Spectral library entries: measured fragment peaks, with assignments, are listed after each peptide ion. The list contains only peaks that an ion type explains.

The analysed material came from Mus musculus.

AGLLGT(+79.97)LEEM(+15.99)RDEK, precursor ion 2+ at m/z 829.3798
214.155; 7 "a3"
241.081; 7 "int(EE-H2O)"
242.150; 55 "b3"
258.144; 19 "y2-H2O"
259.092; 10 "int(EE)"
276.155; 23 "y2"
495.293; 20 "b6-H3PO4"
547.285; 7 "y4"
574.766; 16 "y9-H3PO4(2+)"
603.278; 30 "y10-H3PO4(2+)"
608.376; 15 "b7-H3PO4"
659.820; 24 "y11-H3PO4(2+)"
694.321; 6 "y5"
708.812; 7 "y11(2+)"
716.359; 10 "y12-H3PO4(2+)"
737.419; 8 "b8-H3PO4"
759.368; 10 "y6-CH4SO"
780.391; 100 "p-H3PO4(2+)"
797.381; 19 "p-CH4SO(2+)"
820.376; 7 "p-H2O(2+)"
823.364; 14 "y6"
888.406; 15 "y7-CH4SO"
934.397; 8 "y7-H2O"
952.402; 26 "y7"
1001.488; 14 "y8-CH4SO"
1065.488; 20 "y8"
1148.523; 23 "y9-H3PO4"
1205.547; 52 "y10-H3PO4"
1284.622; 7 "b12-H3PO4"
1303.522; 10 "y10"
1318.632; 13 "y11-H3PO4"
1382.605; 8 "b12"
ID confidence: 99%

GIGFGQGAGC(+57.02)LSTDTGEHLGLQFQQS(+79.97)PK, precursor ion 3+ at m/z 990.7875
171.112; 28 "b2"
177.102; 77 "int(GF-CO)"
186.087; 29 "int(GQ)"
205.096; 33 "int(GF)"
226.154; 22 "y2-H2O"
228.134; 70 "b3"
243.108; 33 "int(GQG)"
244.165; 98 "y2"
313.186; 20 "y3-H3PO4"
333.156; 17 "int(FGQ)"
390.177; 20 "int(GFGQ)"
402.177; 18 "int(AGC(+57.02)L)"
411.164; 28 "y3"
441.245; 15 "y4-H3PO4"
542.272; 21 "b6-H2O"
670.332; 26 "b8-H2O"
716.373; 17 "y6-H3PO4"
776.400; 24 "y14-H3PO4(2+)"
814.352; 32 "y6"
825.393; 29 "y14(2+)"
825.889; 33 "y14(2+) M+1"
925.385; 23 "y7-NH3"
927.952; 56 "y17-H3PO4(2+)"
976.940; 39 "y17(2+)"
984.493; 30 "y18-H3PO4(2+)"
1014.535; 68 "y9-H3PO4"
1033.482; 20 "y18(2+)"
1064.509; 16 "y19-H3PO4(2+)"
1093.020; 62 "y20-H3PO4(2+)"
1093.521; 100 "y20-H3PO4(2+) M+1"
1112.514; 85 "y9"
1127.619; 35 "y10-H3PO4"
1128.529; 17 "y21-H3PO4(2+)"
1129.040; 32 "y21-H3PO4(2+) M+1"
1142.009; 56 "y20(2+)"
1157.049; 75 "y22-H3PO4(2+)"
1177.526; 26 "y21(2+)"
1206.038; 63 "y22(2+)"
1225.598; 36 "y10"
1249.590; 33 "y24-H3PO4(2+)"
1264.679; 16 "y11-H3PO4"
1298.576; 27 "y24(2+)"
1362.650; 19 "y11"
1649.771; 16 "y14"
1854.900; 16 "y17-H3PO4"
ID confidence: 99%